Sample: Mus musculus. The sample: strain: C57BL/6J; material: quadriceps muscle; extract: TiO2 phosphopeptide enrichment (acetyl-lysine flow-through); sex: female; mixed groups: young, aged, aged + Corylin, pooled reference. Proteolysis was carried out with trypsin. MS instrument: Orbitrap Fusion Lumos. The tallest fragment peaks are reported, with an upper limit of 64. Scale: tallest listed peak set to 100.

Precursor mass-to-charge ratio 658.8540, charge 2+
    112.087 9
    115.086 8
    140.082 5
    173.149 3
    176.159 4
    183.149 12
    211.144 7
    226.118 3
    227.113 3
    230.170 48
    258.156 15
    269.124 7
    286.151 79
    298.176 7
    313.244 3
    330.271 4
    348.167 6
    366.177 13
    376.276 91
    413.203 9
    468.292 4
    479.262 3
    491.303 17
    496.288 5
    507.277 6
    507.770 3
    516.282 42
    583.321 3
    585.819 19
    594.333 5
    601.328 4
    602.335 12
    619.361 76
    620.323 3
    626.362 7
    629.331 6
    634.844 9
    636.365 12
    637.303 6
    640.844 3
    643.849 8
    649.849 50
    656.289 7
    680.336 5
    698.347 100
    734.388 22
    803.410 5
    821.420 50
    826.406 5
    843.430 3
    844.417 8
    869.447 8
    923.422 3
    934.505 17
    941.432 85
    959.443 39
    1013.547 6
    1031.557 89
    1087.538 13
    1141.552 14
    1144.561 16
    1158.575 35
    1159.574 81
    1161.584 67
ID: [Acetyl]-SRPLSDQDK[TMT6plex] (0.99)
Mods: acetylation on the N-terminus and a TMT 6/10/11-plex tag on K9
Formula: C52[13C]4H94N15[15N]O20
Calculated mass: 1315.6935 Da
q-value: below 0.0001
Protein match: Glycogen phosphorylase, muscle form (Pygm, Q9WUB3)
Location: 2-10
Neutral mass: 1315.693 Da
Fragment annotation: 376.276 is y1, 491.303 is y2, 619.361 is y3, 734.388 is y4, 821.420 is y5, 934.505 is y6, 1031.557 is y7, 516.282 is y7 2+, 594.333 is y8 2+, 286.151 is b2, 496.288 is b4, 583.321 is b5, 698.347 is b6, 826.406 is b7, 941.432 is b8, 602.335 is y3-NH3, 803.410 is y5-H2O, 1013.547 is y7-H2O, 507.277 is y7-H2O 2+, 507.770 is y7-NH3 2+, 585.819 is y8-NH3 2+, 269.124 is b2-NH3, 366.177 is b3-NH3, 479.262 is b4-NH3, 680.336 is b6-H2O, 923.422 is b8-H2O, 258.156 is a2, 468.292 is a4, 649.849 is precursor-H2O 2+, 183.149 is internal PL-CO, 211.144 is internal PL, 298.176 is internal PLS, 413.203 is internal PLSD, 656.289 is internal PLSDQD, 112.087 is imm(R-NH3), 230.170 is cleaved tag